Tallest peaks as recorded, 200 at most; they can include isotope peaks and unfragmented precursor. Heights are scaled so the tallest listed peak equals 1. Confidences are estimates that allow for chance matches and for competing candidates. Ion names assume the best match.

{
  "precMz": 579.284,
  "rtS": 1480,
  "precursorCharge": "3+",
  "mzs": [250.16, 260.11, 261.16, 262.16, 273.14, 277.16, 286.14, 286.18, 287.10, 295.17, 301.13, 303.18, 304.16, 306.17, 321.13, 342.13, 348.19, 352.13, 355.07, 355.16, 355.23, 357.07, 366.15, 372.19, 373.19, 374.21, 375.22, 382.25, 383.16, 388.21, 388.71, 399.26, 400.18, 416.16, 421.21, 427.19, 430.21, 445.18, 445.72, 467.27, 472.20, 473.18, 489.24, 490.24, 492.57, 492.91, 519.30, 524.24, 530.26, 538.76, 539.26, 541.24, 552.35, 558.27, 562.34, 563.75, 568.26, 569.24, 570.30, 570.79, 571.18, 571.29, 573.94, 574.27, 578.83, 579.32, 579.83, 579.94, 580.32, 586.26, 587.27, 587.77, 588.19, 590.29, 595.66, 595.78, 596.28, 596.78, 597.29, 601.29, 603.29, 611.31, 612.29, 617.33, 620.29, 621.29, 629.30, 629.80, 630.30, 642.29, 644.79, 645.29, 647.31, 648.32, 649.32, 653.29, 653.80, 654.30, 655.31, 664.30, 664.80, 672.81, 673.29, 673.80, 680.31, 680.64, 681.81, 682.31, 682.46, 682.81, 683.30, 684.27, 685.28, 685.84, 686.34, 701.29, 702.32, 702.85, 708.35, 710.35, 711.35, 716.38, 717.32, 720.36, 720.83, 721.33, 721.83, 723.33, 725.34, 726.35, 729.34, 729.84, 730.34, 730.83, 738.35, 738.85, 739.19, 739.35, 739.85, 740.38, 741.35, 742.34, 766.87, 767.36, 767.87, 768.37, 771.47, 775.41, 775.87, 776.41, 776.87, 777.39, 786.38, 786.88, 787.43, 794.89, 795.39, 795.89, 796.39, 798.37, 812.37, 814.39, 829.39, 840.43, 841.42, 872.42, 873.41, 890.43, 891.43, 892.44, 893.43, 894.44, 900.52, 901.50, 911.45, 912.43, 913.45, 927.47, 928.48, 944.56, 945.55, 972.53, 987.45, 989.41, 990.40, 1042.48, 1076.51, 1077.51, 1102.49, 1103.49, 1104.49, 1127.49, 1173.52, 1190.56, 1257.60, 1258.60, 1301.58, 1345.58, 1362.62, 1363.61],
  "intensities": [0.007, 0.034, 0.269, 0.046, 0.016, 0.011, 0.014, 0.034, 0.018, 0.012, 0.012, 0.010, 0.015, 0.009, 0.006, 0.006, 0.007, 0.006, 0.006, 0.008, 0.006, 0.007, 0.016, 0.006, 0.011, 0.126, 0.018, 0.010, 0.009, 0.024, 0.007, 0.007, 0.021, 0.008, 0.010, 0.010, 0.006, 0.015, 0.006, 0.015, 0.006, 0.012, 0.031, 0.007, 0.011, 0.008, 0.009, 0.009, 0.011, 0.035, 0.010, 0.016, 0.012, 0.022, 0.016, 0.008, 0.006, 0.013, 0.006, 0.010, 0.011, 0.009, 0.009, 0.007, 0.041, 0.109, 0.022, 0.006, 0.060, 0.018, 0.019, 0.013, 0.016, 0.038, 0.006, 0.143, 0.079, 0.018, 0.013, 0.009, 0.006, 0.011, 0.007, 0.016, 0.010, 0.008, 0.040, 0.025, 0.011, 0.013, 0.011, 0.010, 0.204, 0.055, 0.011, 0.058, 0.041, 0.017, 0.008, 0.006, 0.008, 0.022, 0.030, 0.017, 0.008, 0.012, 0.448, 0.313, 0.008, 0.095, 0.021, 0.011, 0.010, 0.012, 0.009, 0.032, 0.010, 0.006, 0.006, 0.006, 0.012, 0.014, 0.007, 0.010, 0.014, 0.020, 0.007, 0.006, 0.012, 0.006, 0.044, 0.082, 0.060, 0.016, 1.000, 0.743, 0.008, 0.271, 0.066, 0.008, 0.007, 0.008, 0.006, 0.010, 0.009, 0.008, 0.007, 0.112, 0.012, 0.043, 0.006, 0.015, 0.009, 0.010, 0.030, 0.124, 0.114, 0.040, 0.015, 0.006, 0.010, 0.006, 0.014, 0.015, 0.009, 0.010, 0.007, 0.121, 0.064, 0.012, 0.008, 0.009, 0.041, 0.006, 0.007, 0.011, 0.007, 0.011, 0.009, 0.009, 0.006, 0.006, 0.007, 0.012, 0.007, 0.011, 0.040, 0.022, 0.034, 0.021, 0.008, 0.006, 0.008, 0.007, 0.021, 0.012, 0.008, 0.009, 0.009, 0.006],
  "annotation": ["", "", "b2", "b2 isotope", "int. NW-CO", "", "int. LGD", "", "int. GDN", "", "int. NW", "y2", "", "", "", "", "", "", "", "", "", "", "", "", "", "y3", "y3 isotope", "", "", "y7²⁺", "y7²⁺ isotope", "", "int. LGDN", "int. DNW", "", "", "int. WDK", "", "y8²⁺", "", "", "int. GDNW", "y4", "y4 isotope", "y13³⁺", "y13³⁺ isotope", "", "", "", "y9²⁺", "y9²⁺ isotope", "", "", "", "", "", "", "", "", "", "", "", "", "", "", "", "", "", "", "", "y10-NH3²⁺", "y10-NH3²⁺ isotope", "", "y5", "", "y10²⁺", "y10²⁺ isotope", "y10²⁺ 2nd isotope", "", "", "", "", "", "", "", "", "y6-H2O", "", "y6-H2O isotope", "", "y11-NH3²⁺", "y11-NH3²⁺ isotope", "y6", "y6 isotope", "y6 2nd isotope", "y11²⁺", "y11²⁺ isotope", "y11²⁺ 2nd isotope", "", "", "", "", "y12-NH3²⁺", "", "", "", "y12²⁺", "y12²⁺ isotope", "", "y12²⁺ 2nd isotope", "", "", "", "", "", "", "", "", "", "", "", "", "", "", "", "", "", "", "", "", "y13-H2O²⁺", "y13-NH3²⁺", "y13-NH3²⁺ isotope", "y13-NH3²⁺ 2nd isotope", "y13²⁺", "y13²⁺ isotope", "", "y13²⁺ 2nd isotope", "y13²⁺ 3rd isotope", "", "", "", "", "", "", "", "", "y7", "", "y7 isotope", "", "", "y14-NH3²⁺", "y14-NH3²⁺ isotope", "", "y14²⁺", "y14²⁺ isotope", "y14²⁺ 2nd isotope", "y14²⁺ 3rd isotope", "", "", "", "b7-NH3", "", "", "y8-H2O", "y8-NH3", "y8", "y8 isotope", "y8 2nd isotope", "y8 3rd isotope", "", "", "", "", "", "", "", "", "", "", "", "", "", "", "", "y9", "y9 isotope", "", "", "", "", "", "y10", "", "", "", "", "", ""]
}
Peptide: FLLGDNWDKGTDAQR (confidence 0.99)
Mods: none | Formula: C76H114N22O25 | Theoretical neutral mass: 1734.8325 Da | Backbone bonds with an ion: 13 of 14 | Protein match: Toluene tolerance protein (MXAN_6518, Q1CY82) | Measured neutral mass: 1734.830 Da

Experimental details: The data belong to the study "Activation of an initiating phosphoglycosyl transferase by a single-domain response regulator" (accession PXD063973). Sample from Myxococcus xanthus DK 1622. The study asks how the phosphorylated single-domain response regulator EpsW activates exopolysaccharide biosynthesis in Myxococcus xanthus. It compares whole-cell proteomes of an epsW deletion mutant and wild type, and uses MiniTurbo proximity labelling (mTurbo-EpsW versus an sfGFP-mTurbo control) in wild type, difE and difD difG mutant backgrounds to find EpsW interaction partners. Sample conditions: strain: DK1622 background; material: cells. Enzymatic digestion was performed using trypsin. How were the spectra acquired? On Orbitrap Exploris 480, using HCD.